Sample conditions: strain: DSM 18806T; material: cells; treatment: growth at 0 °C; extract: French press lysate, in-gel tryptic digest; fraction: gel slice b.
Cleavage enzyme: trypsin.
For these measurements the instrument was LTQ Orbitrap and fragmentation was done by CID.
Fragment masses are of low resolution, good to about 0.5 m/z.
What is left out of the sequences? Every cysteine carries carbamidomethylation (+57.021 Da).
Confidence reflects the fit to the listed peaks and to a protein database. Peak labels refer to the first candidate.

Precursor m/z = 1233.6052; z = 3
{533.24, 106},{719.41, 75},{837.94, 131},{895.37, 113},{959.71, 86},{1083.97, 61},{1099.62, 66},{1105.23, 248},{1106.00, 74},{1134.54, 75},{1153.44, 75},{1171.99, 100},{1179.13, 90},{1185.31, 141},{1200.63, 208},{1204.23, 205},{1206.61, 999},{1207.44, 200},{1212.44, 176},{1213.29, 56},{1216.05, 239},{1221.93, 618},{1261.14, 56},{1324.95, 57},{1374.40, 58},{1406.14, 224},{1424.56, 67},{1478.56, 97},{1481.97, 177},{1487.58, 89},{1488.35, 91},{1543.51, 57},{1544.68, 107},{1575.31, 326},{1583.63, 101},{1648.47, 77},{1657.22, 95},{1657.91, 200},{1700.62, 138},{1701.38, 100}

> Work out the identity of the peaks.
* 533.24 = y4
* 719.41 = y6 +AD
* 1424.56 = y12
* 837.94 = y14++ +LH
* 895.37 = y15++ +D
* 959.71 = y16++ +K
* 1153.44 = y20++
* 1204.23 = y21++ +T
* 1406.14 = y24++ +YQI
* 1487.58 = y25++ +Y
* 1657.22 = y28++ +PEL
* 1105.23 = y28+++
* 1700.62 = y29++ +S
* 1134.54 = y29+++
* 1171.99 = y30+++ +I
* 1583.63 = b28++
* 1481.97 = b26-H2O++
* 1544.68 = y13-NH3 or y26++

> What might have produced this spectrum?
* QGISPELYYQITGTTEKDLHVQM(+15.99)ESDADERTK | 99%